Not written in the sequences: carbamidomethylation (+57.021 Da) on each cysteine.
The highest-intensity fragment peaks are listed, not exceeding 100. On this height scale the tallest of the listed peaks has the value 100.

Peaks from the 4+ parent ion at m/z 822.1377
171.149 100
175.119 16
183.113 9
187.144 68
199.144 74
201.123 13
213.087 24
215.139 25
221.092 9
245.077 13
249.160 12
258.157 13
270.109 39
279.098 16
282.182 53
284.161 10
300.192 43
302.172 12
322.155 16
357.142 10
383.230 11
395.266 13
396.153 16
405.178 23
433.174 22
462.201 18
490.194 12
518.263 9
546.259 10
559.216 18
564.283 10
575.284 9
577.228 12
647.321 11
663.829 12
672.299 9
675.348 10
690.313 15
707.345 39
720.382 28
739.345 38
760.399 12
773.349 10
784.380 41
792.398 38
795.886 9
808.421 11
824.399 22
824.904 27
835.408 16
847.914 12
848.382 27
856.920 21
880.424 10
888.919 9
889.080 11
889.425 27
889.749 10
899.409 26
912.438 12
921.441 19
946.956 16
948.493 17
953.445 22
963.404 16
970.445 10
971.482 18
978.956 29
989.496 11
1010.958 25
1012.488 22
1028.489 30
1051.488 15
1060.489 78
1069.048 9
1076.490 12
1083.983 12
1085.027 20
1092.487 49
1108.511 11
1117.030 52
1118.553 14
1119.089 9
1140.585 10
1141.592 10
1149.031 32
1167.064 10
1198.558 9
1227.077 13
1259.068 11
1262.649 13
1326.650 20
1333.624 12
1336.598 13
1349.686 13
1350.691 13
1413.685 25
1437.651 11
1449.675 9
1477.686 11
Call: VVTLSGPDGYIYDEEGISGEKIDHM[+15.9949]LEM[+15.9949]R
Confidence in the match: 0.99
Molecular formula: C141H221N35O51S2 | Matched intensity: 63% | Bond coverage: 18 of 28 | Protein match: Glutamate dehydrogenase (Fjoh_0708, A5FM33) | Protein positions: 256-284 | Measured neutral mass: 3284.522 Da | Order not fixed by the main ion series: L4-D8, G9-Y10, S18-G19, E20-K21, H24-M25, L26-E27
Annotation: 171.149 is a2 | 175.119 is y1 | 199.144 is b2 | 258.157 is y2-CH4SO | 270.109 is GPD internal | 282.182 is b3-H2O | 284.161 is TLS-H2O internal | 300.192 is b3 | 302.172 is TLS internal | 322.155 is y2 | 357.142 is SGPD internal | 395.266 is b4-H2O | 433.174 is PDGY internal | 546.259 is PDGYI internal | 564.283 is y4 | 647.321 is y5-CH4SO | 707.345 is y12-CH4SO^2 | 739.345 is y12^2 | 784.380 is y6-CH4SO | 792.398 is y14-CH4SO^2 | 795.886 is y13^2 | 808.421 is b9-H2O | 824.399 is y14^2 | 824.904 is y14^2 M+1 | 848.382 is y6 | 856.920 is y15-CH4SO^2 | 888.919 is y15^2 | 899.409 is y7-CH4SO | 921.441 is y16-CH4SO^2 | 953.445 is y16^2 | 963.404 is y7 | 971.482 is b10-H2O | 978.956 is y17-CH4SO^2 | 989.496 is b10 | 1010.958 is y17^2 | 1012.488 is y8-CH4SO | 1060.489 is y18-CH4SO^2 | 1076.490 is y8 | 1083.983 is y18-NH3^2 | 1092.487 is y18^2 | 1117.030 is y19-CH4SO^2 | 1140.585 is y9-CH4SO | 1141.592 is y9-CH4SO M+1 | 1149.031 is y19^2 | 1227.077 is y21-CH4SO^2 | 1259.068 is y21^2 | 1326.650 is y11-CH4SO | 1333.624 is y10 | 1413.685 is y12-CH4SO | 1477.686 is y12

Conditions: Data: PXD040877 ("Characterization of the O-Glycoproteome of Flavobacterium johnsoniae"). The biological source of the sample is Flavobacterium johnsoniae UW101. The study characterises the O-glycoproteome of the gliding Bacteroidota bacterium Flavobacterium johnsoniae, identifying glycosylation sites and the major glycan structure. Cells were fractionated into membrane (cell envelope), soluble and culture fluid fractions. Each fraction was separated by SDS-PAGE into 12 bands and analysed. Sample details: strain: UW101; extract: SDS-PAGE gel bands, trypsin digest. Proteolysis was carried out with trypsin. Acquisition was done on Orbitrap Fusion Lumos.